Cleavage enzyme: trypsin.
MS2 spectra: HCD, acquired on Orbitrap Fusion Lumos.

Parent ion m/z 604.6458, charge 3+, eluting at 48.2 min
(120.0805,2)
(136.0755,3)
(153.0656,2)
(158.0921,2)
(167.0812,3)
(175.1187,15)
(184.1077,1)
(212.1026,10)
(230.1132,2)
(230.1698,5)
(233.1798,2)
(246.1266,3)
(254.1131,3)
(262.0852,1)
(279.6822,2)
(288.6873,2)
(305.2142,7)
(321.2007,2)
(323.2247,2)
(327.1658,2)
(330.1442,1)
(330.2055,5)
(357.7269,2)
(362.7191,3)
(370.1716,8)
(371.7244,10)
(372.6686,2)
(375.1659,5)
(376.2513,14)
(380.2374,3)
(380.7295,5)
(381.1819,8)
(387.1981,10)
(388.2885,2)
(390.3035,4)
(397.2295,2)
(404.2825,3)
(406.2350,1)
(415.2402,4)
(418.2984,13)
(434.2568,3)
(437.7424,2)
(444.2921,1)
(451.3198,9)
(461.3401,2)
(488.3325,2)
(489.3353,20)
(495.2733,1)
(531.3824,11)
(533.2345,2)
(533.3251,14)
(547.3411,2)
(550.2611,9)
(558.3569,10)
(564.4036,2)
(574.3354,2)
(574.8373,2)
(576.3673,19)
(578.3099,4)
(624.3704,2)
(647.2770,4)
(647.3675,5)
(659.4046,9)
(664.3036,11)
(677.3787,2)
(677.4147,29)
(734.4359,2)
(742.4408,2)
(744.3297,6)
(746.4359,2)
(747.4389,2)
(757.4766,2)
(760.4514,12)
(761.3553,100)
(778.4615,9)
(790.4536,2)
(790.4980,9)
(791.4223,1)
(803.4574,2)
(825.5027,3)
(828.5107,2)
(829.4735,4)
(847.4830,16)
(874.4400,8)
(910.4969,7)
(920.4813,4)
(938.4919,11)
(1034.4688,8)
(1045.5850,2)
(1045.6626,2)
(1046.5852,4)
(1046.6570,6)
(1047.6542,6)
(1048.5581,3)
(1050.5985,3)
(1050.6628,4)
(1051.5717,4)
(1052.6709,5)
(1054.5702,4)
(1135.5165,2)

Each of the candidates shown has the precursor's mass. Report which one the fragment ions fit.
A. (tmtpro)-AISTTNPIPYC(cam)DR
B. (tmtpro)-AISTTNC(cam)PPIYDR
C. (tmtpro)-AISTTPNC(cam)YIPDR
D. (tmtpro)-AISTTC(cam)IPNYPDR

Selected: D, (tmtpro)-AISTTC(cam)IPNYPDR. Looking at matched b and y ions, we get 8 for A, 8 for B, 9 for C and 16 for D.

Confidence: 99%
Peaks accounted for: y_1 (175.12), y_3 (387.20), y_4 (550.26), y_5 (664.30), y_6 (761.36), y_6++ (381.18), y_7 (874.44), y_8 (1034.47), y_9 (1135.52), b_1 (376.25), b_2 (489.34), b_3 (576.37), b_4 (677.41), b_5 (778.46), b_6 (938.49), b_7 (1051.57), y_1-NH3 (158.09), y_3-NH3 (370.17), y_4-NH3 (533.23), y_5-NH3 (647.28), y_6-NH3 (744.33), y_6-NH3++ (372.67), b_3-H2O (558.36), b_4-H2O (659.40), b_5-H2O (760.45), b_6-H2O (920.48), a_2 (461.34), a_6 (910.50), internal-PN-CO (184.11), internal-PN (212.10), internal-TC(cam) (262.09), internal-TC(cam)I (375.17), immonium Y (136.08), intact tag (305.21)